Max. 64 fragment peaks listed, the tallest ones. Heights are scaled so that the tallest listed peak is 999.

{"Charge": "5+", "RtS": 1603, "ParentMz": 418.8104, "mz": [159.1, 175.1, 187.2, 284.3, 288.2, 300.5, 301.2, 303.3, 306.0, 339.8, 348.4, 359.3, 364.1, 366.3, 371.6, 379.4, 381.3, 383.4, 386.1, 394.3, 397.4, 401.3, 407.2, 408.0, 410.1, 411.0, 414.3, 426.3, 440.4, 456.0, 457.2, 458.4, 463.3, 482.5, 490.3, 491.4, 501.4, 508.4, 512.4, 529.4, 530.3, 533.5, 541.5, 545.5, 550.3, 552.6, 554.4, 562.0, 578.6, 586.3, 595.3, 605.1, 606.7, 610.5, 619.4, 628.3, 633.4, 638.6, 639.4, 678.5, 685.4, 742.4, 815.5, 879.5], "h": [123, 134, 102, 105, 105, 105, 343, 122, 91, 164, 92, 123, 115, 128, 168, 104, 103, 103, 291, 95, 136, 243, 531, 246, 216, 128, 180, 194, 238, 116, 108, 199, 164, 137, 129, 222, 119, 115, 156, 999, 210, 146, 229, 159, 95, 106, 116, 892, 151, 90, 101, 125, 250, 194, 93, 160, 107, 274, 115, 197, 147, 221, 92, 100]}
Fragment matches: 175.1 = y1 | 288.2 = y2 | 301.2 = b2 | 359.3 = y3 | 407.2 = y11^3 or b7^2 | 414.3 = b3 | 440.4 = y7^2 or y4-H2O | 458.4 = y4 | 529.4 = b4 | 530.3 = b4 iso1 | 533.5 = y9^2 | 562.0 = y10^2 | 610.5 = y11^2 | 628.3 = b5 | 685.4 = b6 | 742.4 = y6 | 879.5 = y7
Assignment: YHLDVGEGPGSVHHM[+15.9949]VALR, 99%
PTMs: oxidation on M15
Chemical formula: C91H140N28O27S
Theoretical neutral mass: 2089.0163 Da
Error: -0.3 ppm
Bond coverage: 14 of 18
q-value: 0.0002
Precursor neutral mass: 2089.016 Da
Stretches of unproven order: Y1-H2, E7-G8, S11-V12, H14-M15

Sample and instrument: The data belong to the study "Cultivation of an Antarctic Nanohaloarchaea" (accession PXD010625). Protease for the digest: trypsin. Spectra were acquired on Orbitrap Fusion Lumos. Fragment masses are of low resolution, good to about 0.5 m/z.